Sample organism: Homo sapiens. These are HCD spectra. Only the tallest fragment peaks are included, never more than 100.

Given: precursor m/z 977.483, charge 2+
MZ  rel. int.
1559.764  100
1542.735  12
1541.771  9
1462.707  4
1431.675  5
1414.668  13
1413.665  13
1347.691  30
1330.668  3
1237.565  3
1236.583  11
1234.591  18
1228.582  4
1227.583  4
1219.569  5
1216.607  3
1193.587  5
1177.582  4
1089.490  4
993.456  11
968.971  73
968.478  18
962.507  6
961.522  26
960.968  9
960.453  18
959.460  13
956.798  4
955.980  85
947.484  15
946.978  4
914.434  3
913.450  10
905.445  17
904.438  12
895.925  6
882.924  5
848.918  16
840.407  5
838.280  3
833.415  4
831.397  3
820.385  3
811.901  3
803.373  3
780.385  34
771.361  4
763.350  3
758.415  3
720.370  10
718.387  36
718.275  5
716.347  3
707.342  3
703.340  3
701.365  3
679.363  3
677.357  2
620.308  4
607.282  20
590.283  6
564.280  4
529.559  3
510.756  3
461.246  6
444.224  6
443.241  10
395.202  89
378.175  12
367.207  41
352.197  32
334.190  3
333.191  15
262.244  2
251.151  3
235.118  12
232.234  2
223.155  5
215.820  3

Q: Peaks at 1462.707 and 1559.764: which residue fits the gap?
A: The gap is 97.057, which matches proline (P), residue mass 97.053.

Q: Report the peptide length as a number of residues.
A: Residues: 16.

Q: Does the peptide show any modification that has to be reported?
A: Affirmative: carbamylation on the N-terminus.

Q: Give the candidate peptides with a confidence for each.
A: (carb)-TLHPDLGTDKDKEQWK [99%]

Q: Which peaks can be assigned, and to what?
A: 223.155 int. LH-CO; 235.118 int. HP; 251.151 int. LH; 333.191 y2; 367.207 a3; 395.202 b3; 443.241 y3-H2O; 444.224 y3-NH3; 461.246 y3; 590.283 y4; 607.282 b5; 701.365 y5-NH3; 718.387 y5; 720.370 b6; 780.385 y13++; 833.415 y6; 840.407 y14-NH3++; 848.918 y14++; 895.925 b15-NH3++; 904.438 b15++; 905.445 y15++; 961.522 y7; 968.478 precursor-H2O++; 968.971 precursor-NH3++; 993.456 b9; 1177.582 y9; 1216.607 y10-H2O; 1219.569 b11-NH3; 1234.591 y10; 1236.583 b11; 1330.668 y11-NH3; 1347.691 y11; 1462.707 y12; 1541.771 y13-H2O; 1542.735 y13-NH3; 1559.764 y13

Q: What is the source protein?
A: L-lactate dehydrogenase A chain (LDHA, P00338), residues 213 to 228.

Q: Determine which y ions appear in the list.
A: y2, y3, y4, y5, y6, y7, y9, y10, y11, y12, y13, y14 and y15.

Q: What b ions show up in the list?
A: b3, b5, b6, b9, b11 and b15.